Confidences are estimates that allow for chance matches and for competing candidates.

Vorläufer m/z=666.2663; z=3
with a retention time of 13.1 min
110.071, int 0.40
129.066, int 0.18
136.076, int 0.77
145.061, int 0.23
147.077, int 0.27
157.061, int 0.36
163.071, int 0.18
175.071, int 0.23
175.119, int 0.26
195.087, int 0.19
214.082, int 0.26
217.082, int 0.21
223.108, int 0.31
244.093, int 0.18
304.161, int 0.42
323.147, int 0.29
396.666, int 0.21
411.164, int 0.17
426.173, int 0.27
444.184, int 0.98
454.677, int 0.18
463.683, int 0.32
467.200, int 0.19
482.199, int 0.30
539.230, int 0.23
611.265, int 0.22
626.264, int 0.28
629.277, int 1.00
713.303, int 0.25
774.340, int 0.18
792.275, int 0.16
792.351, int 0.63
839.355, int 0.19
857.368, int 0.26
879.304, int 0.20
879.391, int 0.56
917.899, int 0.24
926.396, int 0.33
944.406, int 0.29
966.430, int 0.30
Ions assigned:
| m/z | ion |
|---|---|
| 163.071 | y2 |
| 444.184 | y5 |
| 396.666 | y8²⁺ |
| 217.082 | b2 |
| 482.199 | b4 |
| 145.061 | y2-H2O |
| 426.173 | y5-H2O |
| 463.683 | b10-H2O²⁺ |
| 323.147 | int(QHG) |
| 110.071 | imm(H) |
| 136.076 | imm(Y) |
Best hit: SEQHGSSSGSSSSYGQHGSGS, strong, 90%
Formula: C76H113N27O37 | Bonds covered: 5 of 20 | Organism: Homo sapiens | Order not fixed by the main ion series: S1-E2, Q3-H4, G5-S13, Y14-Q16, H17-S19, G20-S21

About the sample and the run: The sample analysed here came from Homo sapiens. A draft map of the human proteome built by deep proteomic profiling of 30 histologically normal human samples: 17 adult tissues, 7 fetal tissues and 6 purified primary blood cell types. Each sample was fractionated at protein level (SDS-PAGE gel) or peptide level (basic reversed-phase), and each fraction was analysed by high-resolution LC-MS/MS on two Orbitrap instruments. Conditions of this sample: clinical group: histologically normal; time: adult; material: adrenal gland; extract: SDS-PAGE gel protein fractionation; method: gel fractionation, LTQ Orbitrap Elite; fraction: 04. Fragmentation mode: HCD.